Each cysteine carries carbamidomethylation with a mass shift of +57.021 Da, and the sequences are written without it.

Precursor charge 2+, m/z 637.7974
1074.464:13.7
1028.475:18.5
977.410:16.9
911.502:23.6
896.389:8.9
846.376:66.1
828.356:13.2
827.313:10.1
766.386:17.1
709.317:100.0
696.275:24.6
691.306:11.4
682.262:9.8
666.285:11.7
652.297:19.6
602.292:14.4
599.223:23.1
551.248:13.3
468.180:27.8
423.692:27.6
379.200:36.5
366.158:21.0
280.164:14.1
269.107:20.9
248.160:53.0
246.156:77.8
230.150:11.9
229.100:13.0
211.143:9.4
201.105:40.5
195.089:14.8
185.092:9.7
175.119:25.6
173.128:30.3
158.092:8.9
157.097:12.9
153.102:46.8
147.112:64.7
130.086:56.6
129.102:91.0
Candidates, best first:
- LSPMHGTGDMTK, probability 99%
Elemental formula: C52H87N15O18S2; Calculated monoisotopic mass: 1273.5795 Da; Matched intensity: 67%; Cleavages seen: 9 of 11; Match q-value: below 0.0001; Protein match: HIT domain-containing protein (PMI1456, B4EX91); Measured neutral mass: 1273.580 Da; Residues whose order the peaks leave open: L1-S2, G8-D9
Fragment ions: y1-18 129.102 | y1-17 130.086 | y1 147.112 | internal-SP-28 157.097 | a2 173.128 | internal-SP 185.092 | internal-PM-28 201.105 | internal-PM 229.100 | y2-18 230.150 | y2 248.160 | internal-MH 269.107 | b3-18 280.164 | internal-PMH 366.158 | y3 379.200 | y8^2 423.692 | y5 551.248 | y6 652.297 | y7-18 691.306 | y7 709.317 | y8 846.376 | b9 896.389 | y9 977.410 | y10 1074.464

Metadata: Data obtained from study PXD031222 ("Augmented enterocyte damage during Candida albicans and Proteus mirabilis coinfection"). Species in the dataset: Candida albicans and Proteus mirabilis HI4320. Sample details: strain: HI4320; medium: KBM cell culture medium; treatment: none (unconditioned medium); time: 5 h. Proteolysis: trypsin. Data were collected on Q Exactive HF.